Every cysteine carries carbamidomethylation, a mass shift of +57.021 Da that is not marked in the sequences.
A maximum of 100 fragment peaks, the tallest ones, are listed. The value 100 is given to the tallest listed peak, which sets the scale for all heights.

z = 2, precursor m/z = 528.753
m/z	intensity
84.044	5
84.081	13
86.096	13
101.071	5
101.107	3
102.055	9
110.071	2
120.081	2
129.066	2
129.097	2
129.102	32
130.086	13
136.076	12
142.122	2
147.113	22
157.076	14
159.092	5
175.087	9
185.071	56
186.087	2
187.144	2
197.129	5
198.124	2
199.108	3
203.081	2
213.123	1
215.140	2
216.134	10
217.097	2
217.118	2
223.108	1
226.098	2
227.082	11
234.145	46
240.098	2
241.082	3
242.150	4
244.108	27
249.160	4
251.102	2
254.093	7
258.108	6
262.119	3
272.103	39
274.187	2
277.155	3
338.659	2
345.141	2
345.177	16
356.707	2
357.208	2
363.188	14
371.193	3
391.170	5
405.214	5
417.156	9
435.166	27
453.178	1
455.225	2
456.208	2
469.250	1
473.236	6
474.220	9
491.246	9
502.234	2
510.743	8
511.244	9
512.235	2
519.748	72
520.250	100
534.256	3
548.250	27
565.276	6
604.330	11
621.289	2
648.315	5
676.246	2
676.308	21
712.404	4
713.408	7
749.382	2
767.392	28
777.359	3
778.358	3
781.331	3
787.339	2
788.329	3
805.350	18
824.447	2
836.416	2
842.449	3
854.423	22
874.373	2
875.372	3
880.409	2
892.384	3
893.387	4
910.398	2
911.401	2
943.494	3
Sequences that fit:
#1 W(+15.99)SYLQESK	very likely, 90%
Modified residues: oxidation on W1 | Chemical formula: C48H69N11O16 | Theoretical neutral mass: 1055.4924 Da | Share of listed intensity explained: 61% | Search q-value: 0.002
Explained peaks: 147.113: y1, 234.145: y2, 363.188: y3, 491.246: y4, 604.330: y5, 767.392: y6, 854.423: y7, 453.178: b3, 910.398: b7, 129.102: y1-H2O, 130.086: y1-NH3, 216.134: y2-H2O, 217.118: y2-NH3, 345.177: y3-H2O, 473.236: y4-H2O, 474.220: y4-NH3, 749.382: y6-H2O, 836.416: y7-H2O, 272.103: b2-H2O, 435.166: b3-H2O, 548.250: b4-H2O, 676.308: b5-H2O, 805.350: b6-H2O, 892.384: b7-H2O, 175.087: a1, 262.119: a2, 519.748: p-H2O^2, 223.108: internal-SY-CO, 240.098: internal-QE-H2O, 242.150: internal-LQ, 249.160: internal-YL-CO, 251.102: internal-SY, 258.108: internal-QE, 277.155: internal-YL, 345.141: internal-QES, 371.193: internal-LQE, 405.214: internal-YLQ, 534.256: internal-YLQE, 84.044: immonium E-H2O, 84.081: immonium K-NH3, 86.096: immonium L/I, 101.071: immonium Q, 101.107: immonium K, 102.055: immonium E, 136.076: immonium Y, 159.092: immonium W

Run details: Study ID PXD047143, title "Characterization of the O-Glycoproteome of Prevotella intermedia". The specimen is from Prevotella intermedia ATCC 25611 = DSM 20706. Recorded for this sample: strain: ATCC 25611. Peptides were generated by digestion with trypsin. What were the spectra measured on? Orbitrap Fusion Lumos.